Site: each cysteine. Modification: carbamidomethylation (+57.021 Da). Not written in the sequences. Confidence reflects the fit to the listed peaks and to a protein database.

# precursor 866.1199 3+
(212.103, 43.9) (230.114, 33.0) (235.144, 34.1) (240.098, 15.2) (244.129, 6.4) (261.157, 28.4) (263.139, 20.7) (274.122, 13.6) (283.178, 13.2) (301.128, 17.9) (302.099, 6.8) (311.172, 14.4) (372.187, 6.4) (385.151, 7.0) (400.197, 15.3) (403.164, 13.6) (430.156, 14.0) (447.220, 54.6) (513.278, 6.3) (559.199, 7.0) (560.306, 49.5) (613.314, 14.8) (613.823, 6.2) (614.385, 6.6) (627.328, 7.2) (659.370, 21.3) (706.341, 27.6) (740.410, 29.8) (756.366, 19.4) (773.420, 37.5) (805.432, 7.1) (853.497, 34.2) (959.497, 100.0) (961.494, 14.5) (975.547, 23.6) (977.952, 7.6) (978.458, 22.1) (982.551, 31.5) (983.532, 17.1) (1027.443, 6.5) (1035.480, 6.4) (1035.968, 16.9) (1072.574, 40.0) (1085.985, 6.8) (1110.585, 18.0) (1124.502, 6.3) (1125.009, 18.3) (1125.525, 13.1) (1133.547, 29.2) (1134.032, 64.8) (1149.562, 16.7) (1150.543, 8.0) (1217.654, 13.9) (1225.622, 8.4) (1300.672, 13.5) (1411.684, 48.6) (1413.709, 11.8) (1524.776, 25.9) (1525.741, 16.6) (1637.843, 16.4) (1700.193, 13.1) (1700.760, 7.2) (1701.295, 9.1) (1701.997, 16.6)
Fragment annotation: 261.16 -> y2; 447.22 -> y4; 560.31 -> y5; 659.37 -> y6; 773.42 -> y7; 959.50 -> y8; 1072.57 -> y9; 1300.67 -> y11; 263.14 -> b2; 627.33 -> b5; 740.41 -> b6; 853.50 -> b7; 982.55 -> b8; 1110.59 -> b9; 1225.62 -> b10; 613.31 -> b10²⁺; 1411.68 -> b12; 706.34 -> b12²⁺; 1524.78 -> b13; 1637.84 -> b14; 244.13 -> y2-NH3; 372.19 -> y3-H2O; 235.14 -> a2; 301.13 -> WN internal; 302.10 -> DAD internal; 400.20 -> WNV internal; 430.16 -> QDAD internal
Candidate: VYVQHLLEQDADLIWNVIGENK, probability 0.99
Monoisotopic mass: 2595.3333 Da; Mass error: +1.8 ppm; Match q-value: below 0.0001

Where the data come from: Organism: Drosophila melanogaster. Sample details: material: flight muscle. Proteolysis: trypsin. Instrument = Q Exactive HF; fragmentation = HCD.